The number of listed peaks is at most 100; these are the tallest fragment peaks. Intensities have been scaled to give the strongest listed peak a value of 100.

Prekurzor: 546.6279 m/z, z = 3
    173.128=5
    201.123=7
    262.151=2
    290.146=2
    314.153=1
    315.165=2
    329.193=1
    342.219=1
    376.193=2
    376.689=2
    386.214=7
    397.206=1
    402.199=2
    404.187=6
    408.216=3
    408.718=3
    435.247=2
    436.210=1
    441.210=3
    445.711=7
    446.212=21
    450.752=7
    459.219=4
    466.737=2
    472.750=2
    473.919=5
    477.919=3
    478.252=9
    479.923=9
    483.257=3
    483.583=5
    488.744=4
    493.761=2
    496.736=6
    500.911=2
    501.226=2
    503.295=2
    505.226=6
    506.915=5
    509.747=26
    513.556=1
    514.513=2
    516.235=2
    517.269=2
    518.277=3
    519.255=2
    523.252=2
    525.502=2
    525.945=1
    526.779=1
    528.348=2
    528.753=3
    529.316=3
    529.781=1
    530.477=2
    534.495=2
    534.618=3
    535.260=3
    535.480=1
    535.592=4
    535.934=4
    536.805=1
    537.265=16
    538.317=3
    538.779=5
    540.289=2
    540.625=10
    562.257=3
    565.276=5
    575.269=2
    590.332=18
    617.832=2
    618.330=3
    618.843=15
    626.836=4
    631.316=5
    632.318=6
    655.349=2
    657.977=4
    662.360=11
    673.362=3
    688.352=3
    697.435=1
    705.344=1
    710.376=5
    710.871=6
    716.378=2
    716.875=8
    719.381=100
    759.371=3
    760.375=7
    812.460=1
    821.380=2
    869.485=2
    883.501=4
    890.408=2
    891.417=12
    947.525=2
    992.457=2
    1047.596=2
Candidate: TVNSGPGRPVSSLGPGR
Assignment confidence: confident, 99%
Modifications: none
Calculated mass: 1636.8645 Da
Precursor error: -1.6 ppm
Matched intensity: 44%
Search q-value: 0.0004
Order not shown by the fragments: T1-V2, P6-R8, P9-V10, S12-L13, P15-R17
Marked peaks: y15^2 (719.381); y12^2 (590.332); y13^2 (618.843); y14^2 (662.360); parent-H2O^3 (540.625); y15^3 (479.923); b2 (201.123); y4 (386.214); y15-NH3^2 (710.871); a2 (173.128); y15-H2O^2 (710.376); b13^2 (626.836); b5 (459.219); b5-H2O (441.210); b10^2 (483.257); y7 (673.362); b4 (402.199); b3 (315.165); y9 (869.485); b8-NH3^2 (376.689); y9^2 (435.247); b13-H2O^2 (617.832); b8-H2O^2 (376.193); b14^2 (655.349); b11^2 (526.779); y3 (329.193)

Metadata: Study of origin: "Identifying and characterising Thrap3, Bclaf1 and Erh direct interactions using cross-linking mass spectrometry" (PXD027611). Derived from Mus musculus. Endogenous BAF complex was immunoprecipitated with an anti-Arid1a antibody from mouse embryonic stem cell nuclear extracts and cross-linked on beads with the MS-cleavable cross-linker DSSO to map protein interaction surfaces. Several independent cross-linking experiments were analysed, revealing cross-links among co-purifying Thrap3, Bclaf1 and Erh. Sample conditions: strain: mouse embryonic stem cells; material: nuclear extract; treatment: DSSO cross-linking; extract: anti-ARID1A immunoprecipitation, high-pH reversed-phase fractionated. The peptides result from digestion with trypsin. Fragmentation: CID; instrument: Orbitrap Fusion Lumos.